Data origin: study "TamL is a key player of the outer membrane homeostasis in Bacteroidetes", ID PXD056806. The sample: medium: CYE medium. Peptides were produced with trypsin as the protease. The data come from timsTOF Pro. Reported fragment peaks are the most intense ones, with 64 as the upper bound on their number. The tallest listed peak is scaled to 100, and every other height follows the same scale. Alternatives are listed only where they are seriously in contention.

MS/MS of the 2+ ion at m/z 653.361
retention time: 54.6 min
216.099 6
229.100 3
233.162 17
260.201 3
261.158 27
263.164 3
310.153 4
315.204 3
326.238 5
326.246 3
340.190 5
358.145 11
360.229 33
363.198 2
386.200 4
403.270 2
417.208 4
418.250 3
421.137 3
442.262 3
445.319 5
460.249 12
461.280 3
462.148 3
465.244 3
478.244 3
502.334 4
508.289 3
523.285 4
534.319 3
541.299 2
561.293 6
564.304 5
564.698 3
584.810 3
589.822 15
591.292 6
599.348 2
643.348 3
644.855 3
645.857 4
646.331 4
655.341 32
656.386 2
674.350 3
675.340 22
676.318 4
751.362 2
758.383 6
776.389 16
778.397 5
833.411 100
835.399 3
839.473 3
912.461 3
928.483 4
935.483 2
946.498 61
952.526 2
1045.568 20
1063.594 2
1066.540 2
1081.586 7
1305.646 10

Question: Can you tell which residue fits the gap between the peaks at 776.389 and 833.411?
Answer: A residue mass of 57.021, that of glycine (G), matches the observed gap of 57.022.

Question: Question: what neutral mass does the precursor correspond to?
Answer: Subtract 1.00728 from the m/z and multiply the result by 2: 1304.707 Da.

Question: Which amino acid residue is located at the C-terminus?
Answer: Arginine (R)

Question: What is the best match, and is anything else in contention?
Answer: FLVIGTNTPSTR
ID confidence: 0.99

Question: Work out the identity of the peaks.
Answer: internal TN = 216.099 | a2 = 233.162 | b2 = 261.158 | internal LVI = 326.246 | b3 = 360.229 | y3 = 363.198 | internal IGTN = 386.200 | y8++ = 417.208 | y4 = 460.249 | y9-NH3++ = 465.244 | y10++ = 523.285 | y5 = 561.293 | prec-NH3++ = 644.855 | y6 = 675.340 | y7-H2O = 758.383 | y7 = 776.389 | y8 = 833.411 | y9-H2O = 928.483 | y9 = 946.498 | y10 = 1045.568

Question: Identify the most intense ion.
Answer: You are looking at y8 at m/z 833.411, which corresponds to the last 8 residues (GTNTPSTR), charge 1+.

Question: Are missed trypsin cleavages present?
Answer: No.

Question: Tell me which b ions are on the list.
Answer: b2 and b3.